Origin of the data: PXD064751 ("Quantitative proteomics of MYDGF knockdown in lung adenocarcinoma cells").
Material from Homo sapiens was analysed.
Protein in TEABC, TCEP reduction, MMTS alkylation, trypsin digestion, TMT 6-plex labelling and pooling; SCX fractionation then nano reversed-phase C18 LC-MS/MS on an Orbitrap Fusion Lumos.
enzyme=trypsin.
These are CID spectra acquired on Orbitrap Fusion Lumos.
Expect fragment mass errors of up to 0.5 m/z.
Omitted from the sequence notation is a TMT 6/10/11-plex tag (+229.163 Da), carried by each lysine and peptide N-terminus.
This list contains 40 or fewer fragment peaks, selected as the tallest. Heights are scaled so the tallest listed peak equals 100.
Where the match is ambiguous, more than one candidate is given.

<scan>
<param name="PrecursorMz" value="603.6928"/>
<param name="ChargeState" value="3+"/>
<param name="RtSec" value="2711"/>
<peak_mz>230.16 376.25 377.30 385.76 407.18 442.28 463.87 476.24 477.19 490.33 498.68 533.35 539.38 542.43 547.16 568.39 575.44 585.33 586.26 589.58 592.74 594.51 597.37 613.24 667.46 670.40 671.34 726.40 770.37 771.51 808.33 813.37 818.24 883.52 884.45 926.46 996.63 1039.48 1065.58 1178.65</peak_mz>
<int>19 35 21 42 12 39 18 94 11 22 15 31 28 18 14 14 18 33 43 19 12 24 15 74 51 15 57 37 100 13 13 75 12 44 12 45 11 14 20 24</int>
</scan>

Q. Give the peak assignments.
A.
mz,ion
385.76,b6^2+
407.18,y7^2+
442.28,b7^2+
463.87,y8^2+
476.24,y4
477.19,y4 isotope
498.68,b8^2+
533.35,b9-18^2+
542.43,b9^2+
613.24,y5
667.46,b11^2+
671.34,b5
726.40,y6
770.37,b6
771.51,b6 isotope
813.37,y7
818.24,b14^2+
883.52,b7
884.45,b7 isotope
926.46,y8
996.63,b8
1039.48,y9
1065.58,b9-18
1178.65,b10-18

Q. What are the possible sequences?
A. AGIEAVLLSLHPGFR
Match confidence: very high, 99%